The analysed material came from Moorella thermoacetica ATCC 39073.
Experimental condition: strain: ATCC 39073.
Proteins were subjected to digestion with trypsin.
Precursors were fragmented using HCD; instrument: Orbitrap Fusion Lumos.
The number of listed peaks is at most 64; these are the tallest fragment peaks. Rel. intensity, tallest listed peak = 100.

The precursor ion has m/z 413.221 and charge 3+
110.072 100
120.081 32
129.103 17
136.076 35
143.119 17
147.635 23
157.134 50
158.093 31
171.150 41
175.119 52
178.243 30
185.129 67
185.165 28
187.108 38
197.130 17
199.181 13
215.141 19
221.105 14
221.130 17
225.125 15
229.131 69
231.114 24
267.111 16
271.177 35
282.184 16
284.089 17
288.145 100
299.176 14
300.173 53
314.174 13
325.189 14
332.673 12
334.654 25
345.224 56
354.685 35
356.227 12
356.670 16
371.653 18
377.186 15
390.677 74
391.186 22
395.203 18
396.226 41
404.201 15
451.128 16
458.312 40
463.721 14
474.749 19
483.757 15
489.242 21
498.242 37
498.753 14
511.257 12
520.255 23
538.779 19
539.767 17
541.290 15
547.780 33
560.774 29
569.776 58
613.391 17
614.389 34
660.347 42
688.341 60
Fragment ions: 158.093: y(1)-NH3; 171.150: a(2); 175.119: y(1); 271.177: y(2)-NH3; 345.224: y(3); 356.670: y(6)++; 458.312: y(4); 463.721: y(8)++; 511.257: y(9)-H2O++; 520.255: y(9)++
Potential peptides:
  VVLVDTDIGLR with a calcium ion in place of two protons (+37.947 Da); the site is not settled, 90%
Precursor neutral mass: 1236.641 Da